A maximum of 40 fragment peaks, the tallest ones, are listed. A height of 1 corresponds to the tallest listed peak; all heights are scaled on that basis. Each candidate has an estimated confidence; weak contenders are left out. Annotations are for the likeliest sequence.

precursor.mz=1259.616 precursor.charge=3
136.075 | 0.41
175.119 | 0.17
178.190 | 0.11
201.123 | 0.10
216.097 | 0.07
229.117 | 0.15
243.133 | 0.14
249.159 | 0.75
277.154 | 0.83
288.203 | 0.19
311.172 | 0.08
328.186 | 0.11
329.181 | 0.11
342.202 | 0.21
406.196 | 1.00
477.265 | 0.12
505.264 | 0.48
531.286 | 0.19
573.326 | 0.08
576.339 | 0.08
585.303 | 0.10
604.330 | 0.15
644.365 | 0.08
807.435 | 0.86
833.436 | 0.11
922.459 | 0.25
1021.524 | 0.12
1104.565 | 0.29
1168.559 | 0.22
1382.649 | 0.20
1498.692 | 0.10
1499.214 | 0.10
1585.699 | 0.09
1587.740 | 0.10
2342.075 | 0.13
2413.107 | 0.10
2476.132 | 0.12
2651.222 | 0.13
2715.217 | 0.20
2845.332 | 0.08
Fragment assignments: y1 +R at 175.119; y2 +L at 288.203; y4 +NE at 531.286; y5 +L at 644.365; y6 +Y at 807.435; y7 +D at 922.459; y8 +V at 1021.524; y9 +M[+15.9949] at 1168.559; y21 at 2476.132; y24 +LQQ at 2845.332; b2 +YL at 277.154; b3 +E at 406.196; b4 +V at 505.264; b5 +V at 604.330; y9-CH4SO at 1104.565; y11-CH4SO at 1382.649; y23-NH3 at 2715.217; a2 at 249.159; a5 at 576.339; int. EV-CO at 201.123; int. NT at 216.097; int. EV at 229.117; int. LE at 243.133; int. LNT-H2O at 311.172; int. EVV at 328.186; int. LNT at 329.181; int. LEV at 342.202; Y immonium at 136.075
Leading candidate: YLEVVLNTLQQASQAQVDKSDYDM[+15.9949]VDYLNELR
Conf.: fairly confident, 90%
Other possibilities: none close
Mods: oxidation on M24 | Formula: C164H258N42O58S | Theoretical neutral mass: 3775.8251 Da | Intensity explained: 86% | Bonds covered: 14 of 31 | Measured neutral mass: 3775.826 Da | Residues the ladder does not order: Y1-L2, L6-T8, L9-Q11, A12-D23, N29-E30

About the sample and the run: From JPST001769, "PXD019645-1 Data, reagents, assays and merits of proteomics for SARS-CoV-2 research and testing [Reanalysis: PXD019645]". enzyme=trypsin. Mass spectrometer: Orbitrap Fusion Lumos.